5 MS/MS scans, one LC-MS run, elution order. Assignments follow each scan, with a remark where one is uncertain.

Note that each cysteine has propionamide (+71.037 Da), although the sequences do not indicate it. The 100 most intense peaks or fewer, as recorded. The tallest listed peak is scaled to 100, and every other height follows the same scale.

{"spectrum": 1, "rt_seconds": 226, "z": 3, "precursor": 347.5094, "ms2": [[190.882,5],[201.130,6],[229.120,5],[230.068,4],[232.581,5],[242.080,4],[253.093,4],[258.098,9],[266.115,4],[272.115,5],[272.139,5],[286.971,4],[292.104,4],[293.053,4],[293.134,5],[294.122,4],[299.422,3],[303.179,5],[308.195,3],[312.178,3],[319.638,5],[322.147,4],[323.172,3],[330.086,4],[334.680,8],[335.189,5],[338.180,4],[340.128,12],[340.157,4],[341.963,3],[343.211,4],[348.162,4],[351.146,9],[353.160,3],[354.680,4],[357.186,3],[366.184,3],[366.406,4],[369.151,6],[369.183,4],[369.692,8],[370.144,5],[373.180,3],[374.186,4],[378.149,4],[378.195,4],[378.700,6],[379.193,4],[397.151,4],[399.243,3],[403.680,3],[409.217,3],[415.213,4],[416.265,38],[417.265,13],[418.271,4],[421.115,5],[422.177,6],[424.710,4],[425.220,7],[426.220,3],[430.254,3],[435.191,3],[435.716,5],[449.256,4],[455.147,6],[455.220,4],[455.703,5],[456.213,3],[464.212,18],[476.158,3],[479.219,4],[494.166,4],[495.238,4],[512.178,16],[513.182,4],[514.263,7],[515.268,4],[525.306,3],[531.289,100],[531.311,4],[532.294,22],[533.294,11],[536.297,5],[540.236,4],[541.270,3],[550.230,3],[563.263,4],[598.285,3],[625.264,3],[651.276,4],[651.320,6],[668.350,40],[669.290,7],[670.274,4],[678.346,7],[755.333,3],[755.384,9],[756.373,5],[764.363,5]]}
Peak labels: 229.120 DL internal | 253.093 HD internal | 303.179 y2 | 334.680 y5²⁺ | 340.128 DSH internal | 369.183 y6-H2O²⁺ | 373.180 b4 | 378.195 y6²⁺ | 397.151 GDSH internal | 399.243 y3-NH3 | 416.265 y3 | 417.265 y3+i | 418.271 y3+2i | 435.716 y7²⁺ | 455.220 y8-H2O²⁺ | 455.703 y8-NH3²⁺ | 464.212 y8²⁺ | 514.263 y4-NH3 | 515.268 y4-NH3+i | 531.289 y4 | 532.294 y4+i | 533.294 y4+2i | 625.264 b6 | 651.320 y5-NH3 | 668.350 y5 | 755.384 y6
Shortlist:
* LGDSHDLQR - 99%

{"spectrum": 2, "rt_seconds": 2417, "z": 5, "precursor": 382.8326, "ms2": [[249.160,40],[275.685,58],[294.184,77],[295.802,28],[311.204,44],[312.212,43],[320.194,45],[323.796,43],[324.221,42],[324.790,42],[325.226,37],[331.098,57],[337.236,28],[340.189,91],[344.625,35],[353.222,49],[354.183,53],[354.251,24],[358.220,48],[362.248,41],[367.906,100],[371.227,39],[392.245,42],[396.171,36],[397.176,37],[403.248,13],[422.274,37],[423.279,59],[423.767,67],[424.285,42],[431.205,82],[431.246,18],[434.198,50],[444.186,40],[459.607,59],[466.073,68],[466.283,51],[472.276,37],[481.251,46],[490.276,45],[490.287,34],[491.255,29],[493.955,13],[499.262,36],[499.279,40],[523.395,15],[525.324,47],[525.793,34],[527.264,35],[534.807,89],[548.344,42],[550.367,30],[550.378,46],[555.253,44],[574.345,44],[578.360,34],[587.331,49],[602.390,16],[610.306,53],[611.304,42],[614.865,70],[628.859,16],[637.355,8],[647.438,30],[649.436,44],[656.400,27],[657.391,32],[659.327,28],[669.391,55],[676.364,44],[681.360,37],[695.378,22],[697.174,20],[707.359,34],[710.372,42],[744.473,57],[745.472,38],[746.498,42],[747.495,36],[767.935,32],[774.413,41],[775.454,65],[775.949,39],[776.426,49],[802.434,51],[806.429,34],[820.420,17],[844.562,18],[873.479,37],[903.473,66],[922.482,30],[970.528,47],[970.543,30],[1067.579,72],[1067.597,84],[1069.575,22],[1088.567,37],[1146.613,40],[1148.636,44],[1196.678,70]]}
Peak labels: 294.184 b3 | 422.274 b8²⁺ | 472.276 y4-H2O | 490.287 y4 | 525.793 y9-NH3²⁺ | 637.355 y5 | 774.413 y6 | 775.454 b14²⁺ | 775.949 b14²⁺+i | 873.479 y7 | 970.543 y8 | 1067.597 y9
Shortlist:
* VPPPVKPKPPVHFEITK - 90%

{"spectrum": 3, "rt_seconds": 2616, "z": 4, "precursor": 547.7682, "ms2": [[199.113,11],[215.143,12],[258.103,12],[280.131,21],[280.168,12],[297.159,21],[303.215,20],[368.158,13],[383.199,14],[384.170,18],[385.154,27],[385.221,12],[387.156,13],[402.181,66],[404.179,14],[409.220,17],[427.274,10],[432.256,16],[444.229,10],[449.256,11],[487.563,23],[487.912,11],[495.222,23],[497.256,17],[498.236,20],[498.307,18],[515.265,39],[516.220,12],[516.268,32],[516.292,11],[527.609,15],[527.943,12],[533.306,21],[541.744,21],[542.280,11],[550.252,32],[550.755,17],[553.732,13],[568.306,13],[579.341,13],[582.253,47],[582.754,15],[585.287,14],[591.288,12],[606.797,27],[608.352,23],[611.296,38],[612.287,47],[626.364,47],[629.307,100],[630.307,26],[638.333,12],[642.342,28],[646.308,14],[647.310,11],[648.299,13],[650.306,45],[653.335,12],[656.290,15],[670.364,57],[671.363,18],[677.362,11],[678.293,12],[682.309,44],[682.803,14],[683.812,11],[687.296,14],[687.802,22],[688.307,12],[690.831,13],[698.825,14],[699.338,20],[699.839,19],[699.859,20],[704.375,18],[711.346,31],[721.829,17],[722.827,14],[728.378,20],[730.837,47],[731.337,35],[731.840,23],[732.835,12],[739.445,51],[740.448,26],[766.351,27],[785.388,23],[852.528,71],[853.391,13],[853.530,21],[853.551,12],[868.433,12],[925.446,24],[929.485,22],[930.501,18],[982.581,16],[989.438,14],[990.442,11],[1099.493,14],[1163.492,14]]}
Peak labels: 303.215 y2 | 368.158 HTE internal | 384.170 b3-H2O | 385.154 b3-NH3 | 402.181 b3 | 432.256 y3 | 487.563 y12³⁺ | 495.222 y8²⁺ | 497.256 b4-H2O | 498.236 b4-NH3 | 515.265 b4 | 533.306 y4 | 550.252 y9-CH4SO²⁺ | 550.755 y9-CH4SO²⁺+i | 582.253 y9²⁺ | 582.754 y9²⁺+i | 611.296 b5-H2O | 612.287 b5-NH3 | 629.307 b5 | 630.307 b5+i | 650.306 y11-CH4SO²⁺ | 653.335 y5-NH3 | 670.364 y5 | 671.363 y5+i | 682.309 y11²⁺ | 711.346 b6-NH3 | 721.829 y12-H2O²⁺ | 728.378 b6 | 730.837 y12²⁺ | 731.337 y12²⁺+i | 731.840 y12²⁺+2i | 785.388 y6 | 868.433 y7-CH4SO | 925.446 y8-CH4SO | 989.438 y8 | 990.442 y8+i | 1099.493 y9-CH4SO | 1163.492 y9
Shortlist:
* QCVINVPSLCGM(ox)DHTEKR - 99%
Probably co-isolated: LEILQIHTK, charge 2, m/z 547.84; its peaks: 385.221 y3 | 498.307 y4 | 626.364 y5 | 739.445 y6 | 852.528 y7

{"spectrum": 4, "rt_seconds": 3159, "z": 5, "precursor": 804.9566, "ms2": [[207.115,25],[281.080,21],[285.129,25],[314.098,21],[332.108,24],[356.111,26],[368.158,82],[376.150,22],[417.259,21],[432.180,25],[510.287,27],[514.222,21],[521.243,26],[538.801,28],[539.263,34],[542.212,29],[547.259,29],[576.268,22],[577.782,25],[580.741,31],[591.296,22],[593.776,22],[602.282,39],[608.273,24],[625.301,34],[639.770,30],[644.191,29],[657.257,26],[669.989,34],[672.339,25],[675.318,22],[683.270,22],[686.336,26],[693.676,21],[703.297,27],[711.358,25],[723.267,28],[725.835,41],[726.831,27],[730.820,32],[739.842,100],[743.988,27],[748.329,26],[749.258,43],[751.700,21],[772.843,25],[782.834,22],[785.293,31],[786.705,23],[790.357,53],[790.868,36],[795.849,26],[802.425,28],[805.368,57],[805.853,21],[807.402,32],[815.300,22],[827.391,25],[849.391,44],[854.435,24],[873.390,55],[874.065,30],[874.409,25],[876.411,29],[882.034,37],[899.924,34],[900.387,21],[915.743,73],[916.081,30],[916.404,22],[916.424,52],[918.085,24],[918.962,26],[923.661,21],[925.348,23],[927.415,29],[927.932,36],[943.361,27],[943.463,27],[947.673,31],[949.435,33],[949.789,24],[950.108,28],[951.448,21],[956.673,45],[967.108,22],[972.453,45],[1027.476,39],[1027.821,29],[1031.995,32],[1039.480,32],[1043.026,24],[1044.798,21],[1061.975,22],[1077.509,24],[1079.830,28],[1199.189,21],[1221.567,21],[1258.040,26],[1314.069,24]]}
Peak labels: 207.115 y3²⁺ | 602.282 y11-H2O²⁺ | 675.318 y12²⁺ | 730.820 y13-H2O²⁺ | 739.842 y13²⁺ | 785.293 b7 | 790.357 y14²⁺ | 915.743 y23³⁺ | 916.081 y23³⁺+i | 916.424 y23³⁺+2i | 925.348 b9-H2O | 927.415 y16-H2O²⁺ | 943.361 b9 | 972.453 y25³⁺ | 1221.567 y11
Shortlist:
* AQDPEDESAYAVQYRPEAEEYTEQAEAEHAEATHR - 90%

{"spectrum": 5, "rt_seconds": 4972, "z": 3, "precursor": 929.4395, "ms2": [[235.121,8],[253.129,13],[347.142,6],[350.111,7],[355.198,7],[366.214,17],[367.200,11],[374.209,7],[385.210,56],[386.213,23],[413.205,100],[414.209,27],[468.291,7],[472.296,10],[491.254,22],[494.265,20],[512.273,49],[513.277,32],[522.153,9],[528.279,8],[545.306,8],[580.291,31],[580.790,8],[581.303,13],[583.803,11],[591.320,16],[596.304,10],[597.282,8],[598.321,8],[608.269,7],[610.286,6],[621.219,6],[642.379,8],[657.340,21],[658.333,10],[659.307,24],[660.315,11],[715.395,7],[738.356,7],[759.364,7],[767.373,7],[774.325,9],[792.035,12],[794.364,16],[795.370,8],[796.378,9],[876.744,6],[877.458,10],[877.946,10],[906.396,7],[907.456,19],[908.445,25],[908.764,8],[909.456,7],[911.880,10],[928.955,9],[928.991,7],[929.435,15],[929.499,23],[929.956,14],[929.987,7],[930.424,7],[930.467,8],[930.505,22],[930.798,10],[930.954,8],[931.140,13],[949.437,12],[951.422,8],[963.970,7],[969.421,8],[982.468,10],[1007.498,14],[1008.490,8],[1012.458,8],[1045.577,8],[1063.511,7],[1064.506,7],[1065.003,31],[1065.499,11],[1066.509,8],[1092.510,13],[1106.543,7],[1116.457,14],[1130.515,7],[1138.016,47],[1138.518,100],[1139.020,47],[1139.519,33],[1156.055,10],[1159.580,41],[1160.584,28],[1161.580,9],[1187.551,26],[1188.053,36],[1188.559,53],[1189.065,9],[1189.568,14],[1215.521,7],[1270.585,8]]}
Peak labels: 659.307 y5 | 660.315 y5+i | 738.356 b6 | 774.325 y6 | 929.435 prec³⁺ | 1215.521 b10
Shortlist:
* QFEFSVDSFQIVLDPM(ox)LDFYSDK - 60%
* something else - 40%

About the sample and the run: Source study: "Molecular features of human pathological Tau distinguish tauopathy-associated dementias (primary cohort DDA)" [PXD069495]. The sample was sourced from Homo sapiens. The protein sample was treated with trypsin for digestion. Mass spectrometer: timsTOF Pro.